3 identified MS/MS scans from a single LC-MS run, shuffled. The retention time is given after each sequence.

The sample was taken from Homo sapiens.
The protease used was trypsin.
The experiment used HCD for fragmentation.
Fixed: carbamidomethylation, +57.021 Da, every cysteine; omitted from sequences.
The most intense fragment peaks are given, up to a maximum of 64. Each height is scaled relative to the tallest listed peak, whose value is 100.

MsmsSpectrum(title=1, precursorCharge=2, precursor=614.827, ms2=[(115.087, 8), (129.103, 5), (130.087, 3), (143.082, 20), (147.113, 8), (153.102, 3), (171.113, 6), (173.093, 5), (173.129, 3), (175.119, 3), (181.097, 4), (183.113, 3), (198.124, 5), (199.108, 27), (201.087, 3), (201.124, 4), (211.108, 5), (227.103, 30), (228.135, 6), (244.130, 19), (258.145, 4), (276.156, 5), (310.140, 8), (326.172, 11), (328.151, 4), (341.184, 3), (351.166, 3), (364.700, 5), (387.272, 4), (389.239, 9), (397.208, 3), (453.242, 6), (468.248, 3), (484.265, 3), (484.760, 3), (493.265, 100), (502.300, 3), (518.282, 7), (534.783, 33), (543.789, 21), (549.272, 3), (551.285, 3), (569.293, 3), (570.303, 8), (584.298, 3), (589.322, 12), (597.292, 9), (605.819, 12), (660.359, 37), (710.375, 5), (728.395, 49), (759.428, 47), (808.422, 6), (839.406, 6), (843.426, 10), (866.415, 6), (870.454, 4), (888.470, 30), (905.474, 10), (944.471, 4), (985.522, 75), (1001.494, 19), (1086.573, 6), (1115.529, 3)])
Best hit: AATPQ[Deamidated]VAAELEK
How sure: firm, 99%
Also possible: none
Ion assignments: a(2) 115.087; y(1)-H2O 129.103; y(1)-NH3 130.087; b(2) 143.082; y(1) 147.113; internal VA 171.113; internal AT 173.093; internal TP-H2O 181.097; internal TP 199.108; internal AE 201.087; internal PQ[Deamidated] 227.103; b(3) 244.130; y(2)-H2O 258.145; y(2) 276.156; internal TPQ[Deamidated]-H2O 310.140; internal PQ[Deamidated]V 326.172; internal TPQ[Deamidated] 328.151; b(4) 341.184; y(3) 389.239; internal PQ[Deamidated]VA 397.208; internal PQ[Deamidated]VAA 468.248; y(9) 2+ 493.265; y(4) 518.282; y(10)-H2O 2+ 534.783; y(10) 2+ 543.789; b(6)-H2O 551.285; b(6) 569.293; y(11)-H2O 2+ 570.303; y(5) 589.322; internal PQ[Deamidated]VAAE 597.292; prec-H2O 2+ 605.819; y(6) 660.359; y(7) 759.428; y(8)-H2O 870.454; y(8) 888.470; y(9) 985.522; y(10) 1086.573
Eluted at 29.1 min

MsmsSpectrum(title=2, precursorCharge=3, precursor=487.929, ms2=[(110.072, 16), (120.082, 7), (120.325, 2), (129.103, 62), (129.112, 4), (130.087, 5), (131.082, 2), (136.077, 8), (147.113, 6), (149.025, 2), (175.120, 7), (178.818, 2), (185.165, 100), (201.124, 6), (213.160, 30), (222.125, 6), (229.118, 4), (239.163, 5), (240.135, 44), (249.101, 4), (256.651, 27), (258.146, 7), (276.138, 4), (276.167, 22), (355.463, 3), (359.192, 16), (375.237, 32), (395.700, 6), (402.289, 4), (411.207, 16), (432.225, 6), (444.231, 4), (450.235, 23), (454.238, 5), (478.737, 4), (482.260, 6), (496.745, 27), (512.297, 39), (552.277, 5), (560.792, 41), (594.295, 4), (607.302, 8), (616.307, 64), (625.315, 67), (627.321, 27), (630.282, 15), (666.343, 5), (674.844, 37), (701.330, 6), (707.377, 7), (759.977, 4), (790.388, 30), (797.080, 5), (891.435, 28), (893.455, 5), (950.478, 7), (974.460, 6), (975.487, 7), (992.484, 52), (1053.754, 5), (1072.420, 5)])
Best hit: LVEKTTYDHVTR
How sure: firm, 99%
Also possible: none
Ion assignments: imm(H) 110.072; imm(Y) 136.077; y(1) 175.120; a(2) 185.165; internal VT 201.124; b(2) 213.160; internal VE 229.118; internal EK-H2O 240.135; y(4) 2+ 256.651; internal EK 258.146; y(2) 276.167; internal EKT 359.192; y(3) 375.237; y(6) 2+ 395.700; y(11) 3+ 450.235; prec-NH3 3+ 482.260; y(8) 2+ 496.745; y(4) 512.297; y(9)-NH3 2+ 552.277; y(9) 2+ 560.792; y(10)-H2O 2+ 616.307; y(10) 2+ 625.315; y(5) 627.321; y(11)-NH3 2+ 666.343; y(11) 2+ 674.844; y(6) 790.388; y(7) 891.435; b(8) 950.478; y(8) 992.484
Eluted at 11.3 min

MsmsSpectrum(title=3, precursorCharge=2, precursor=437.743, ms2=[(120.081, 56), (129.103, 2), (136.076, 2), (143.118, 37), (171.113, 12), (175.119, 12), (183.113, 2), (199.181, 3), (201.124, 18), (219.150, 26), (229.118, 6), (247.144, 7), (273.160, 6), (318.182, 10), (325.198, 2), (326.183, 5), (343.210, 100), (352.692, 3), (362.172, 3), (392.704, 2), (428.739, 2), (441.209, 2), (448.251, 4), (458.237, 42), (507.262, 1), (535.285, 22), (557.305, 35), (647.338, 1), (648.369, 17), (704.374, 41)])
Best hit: GLFVDPAR
How sure: firm, 99%
Also possible: none
Ion assignments: imm(F) 120.081; a(2) 143.118; b(2) 171.113; y(1) 175.119; internal FV-CO 219.150; internal FV 247.144; b(3) 318.182; y(3)-H2O 325.198; y(3)-NH3 326.183; y(3) 343.210; y(6) 2+ 352.692; internal FVD 362.172; prec-H2O 2+ 428.739; y(4)-NH3 441.209; y(4) 458.237; y(5) 557.305; y(6) 704.374
Eluted at 30.7 min